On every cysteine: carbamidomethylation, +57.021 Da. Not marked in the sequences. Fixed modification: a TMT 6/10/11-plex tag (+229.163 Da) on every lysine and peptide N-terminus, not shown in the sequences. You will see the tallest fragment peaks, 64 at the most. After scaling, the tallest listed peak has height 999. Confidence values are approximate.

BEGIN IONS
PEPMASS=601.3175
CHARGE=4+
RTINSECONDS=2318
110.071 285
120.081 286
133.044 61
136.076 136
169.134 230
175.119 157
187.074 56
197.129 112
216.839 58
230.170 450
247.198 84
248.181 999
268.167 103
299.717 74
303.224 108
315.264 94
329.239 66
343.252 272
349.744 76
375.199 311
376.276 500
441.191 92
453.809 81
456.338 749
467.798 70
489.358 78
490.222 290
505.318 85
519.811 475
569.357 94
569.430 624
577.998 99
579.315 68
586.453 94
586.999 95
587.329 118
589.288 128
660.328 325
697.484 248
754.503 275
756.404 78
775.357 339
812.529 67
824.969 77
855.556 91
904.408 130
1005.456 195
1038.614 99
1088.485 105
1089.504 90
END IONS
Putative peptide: ILLQGTPVAQM[+15.9949]TEDAVDAER
ID confidence: 0.75
Other possibilities: ILLQGTP[+15.9949]VAQMTEDAVDAER [0.20]
Organism: Homo sapiens; Observed mass: 2401.241 Da
Matched peaks under the best match: 456.338 b2 | 569.430 b3 | 230.170 whole tag | 775.357 y7 | 660.328 y6 | 375.199 y3 | 490.222 y4 | 754.503 b5 | 343.252 b1 | 697.484 b4 | 169.134 internal PV-CO | 1005.456 y9 | 175.119 y1 | 904.408 y8 | 589.288 y5 | 197.129 internal PV | 1088.485 y10-CH4SO | 268.167 internal PVA | 315.264 a1 | 855.556 b6 | 187.074 internal DA

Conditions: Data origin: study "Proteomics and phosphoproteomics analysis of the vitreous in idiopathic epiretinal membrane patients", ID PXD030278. Sample origin: Homo sapiens. Recorded for this sample: material: vitreous humor. Protease: trypsin. Acquired on Orbitrap Exploris 480 with HCD.